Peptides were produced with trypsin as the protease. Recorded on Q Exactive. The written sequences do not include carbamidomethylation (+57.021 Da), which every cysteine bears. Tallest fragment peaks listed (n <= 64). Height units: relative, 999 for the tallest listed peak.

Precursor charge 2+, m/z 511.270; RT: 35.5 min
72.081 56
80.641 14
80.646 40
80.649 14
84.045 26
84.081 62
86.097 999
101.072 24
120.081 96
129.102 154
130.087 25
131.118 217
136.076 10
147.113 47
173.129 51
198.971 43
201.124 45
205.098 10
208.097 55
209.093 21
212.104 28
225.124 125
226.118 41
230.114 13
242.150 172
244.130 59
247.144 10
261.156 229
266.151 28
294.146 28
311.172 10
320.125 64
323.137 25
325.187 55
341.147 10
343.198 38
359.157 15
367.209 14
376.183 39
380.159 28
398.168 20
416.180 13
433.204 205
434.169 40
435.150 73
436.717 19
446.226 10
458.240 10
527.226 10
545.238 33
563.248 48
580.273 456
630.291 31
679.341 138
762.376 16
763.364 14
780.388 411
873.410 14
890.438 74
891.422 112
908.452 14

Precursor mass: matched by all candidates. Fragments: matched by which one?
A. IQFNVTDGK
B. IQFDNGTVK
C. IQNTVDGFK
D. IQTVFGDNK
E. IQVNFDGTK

D fits best. Count of matched b and y ions: 4 for A, 4 for B, 4 for C, 10 for D and 4 for E.

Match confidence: 99%
Fragment assignments: [(72.081, "V immonium"), (84.045, "Q-NH3 immonium"), (84.081, "K-NH3 immonium"), (86.097, "L/I immonium"), (101.072, "Q immonium"), (120.081, "F immonium"), (129.102, "y1-H2O"), (130.087, "y1-NH3"), (147.113, "y1"), (173.129, "TV-CO internal"), (201.124, "TV internal"), (205.098, "FG internal"), (212.104, "QT-H2O internal"), (225.124, "b2-NH3"), (230.114, "QT internal"), (242.150, "b2"), (244.130, "y2-NH3"), (247.144, "VF internal"), (261.156, "y2"), (320.125, "FGD internal"), (325.187, "b3-H2O"), (343.198, "b3"), (359.157, "y3-NH3"), (376.183, "y3"), (416.180, "y4-NH3"), (433.204, "y4"), (434.169, "FGDN internal"), (563.248, "y5-NH3"), (580.273, "y5"), (679.341, "y6"), (762.376, "y7-H2O"), (763.364, "y7-NH3"), (780.388, "y7"), (890.438, "y8-H2O"), (891.422, "y8-NH3"), (908.452, "y8")]